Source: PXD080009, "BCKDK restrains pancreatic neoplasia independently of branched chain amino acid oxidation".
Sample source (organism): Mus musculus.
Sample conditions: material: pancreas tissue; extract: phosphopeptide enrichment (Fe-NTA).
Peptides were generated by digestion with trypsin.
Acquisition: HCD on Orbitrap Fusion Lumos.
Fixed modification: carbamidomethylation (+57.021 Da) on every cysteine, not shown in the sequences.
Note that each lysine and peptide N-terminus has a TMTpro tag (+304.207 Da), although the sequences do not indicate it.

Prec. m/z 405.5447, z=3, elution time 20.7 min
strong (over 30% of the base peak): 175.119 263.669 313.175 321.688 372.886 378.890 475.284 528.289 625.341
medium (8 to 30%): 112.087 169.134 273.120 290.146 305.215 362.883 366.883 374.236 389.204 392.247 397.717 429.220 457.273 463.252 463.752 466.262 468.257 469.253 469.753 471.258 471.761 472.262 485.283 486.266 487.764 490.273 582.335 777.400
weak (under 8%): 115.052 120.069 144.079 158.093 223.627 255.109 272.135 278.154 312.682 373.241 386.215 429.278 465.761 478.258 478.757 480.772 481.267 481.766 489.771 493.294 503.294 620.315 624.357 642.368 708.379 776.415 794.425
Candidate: ST[Phospho]PVRDR
ID confidence: fairly high, 95%
Modifications: phosphorylation on T2; Calculated monoisotopic mass: 1213.6141 Da; Bonds covered: 5 of 6; Protein's organism: Mus musculus; Precursor neutral mass: 1213.612 Da; Stretches of unproven order: P3-V4
Assignments:
- 321.688: y5 2+
- 175.119: y1
- 528.289: y4-NH3
- 475.284: b2-H3PO4
- 625.341: y5-NH3
- 372.886: precursor-H3PO4 3+
- 313.175: y5-NH3 2+
- 429.220: y3-NH3
- 305.215: intact tag
- 290.146: y2
- 468.257: int(PVRD)
- 392.247: b1
- 112.087: immonium R-NH3
- 273.120: y2-NH3
- 272.135: y2-H2O
- 624.357: y5-H2O
- 642.368: y5
- 223.627: y3 2+
- 312.682: y5-H2O 2+
- 158.093: y1-NH3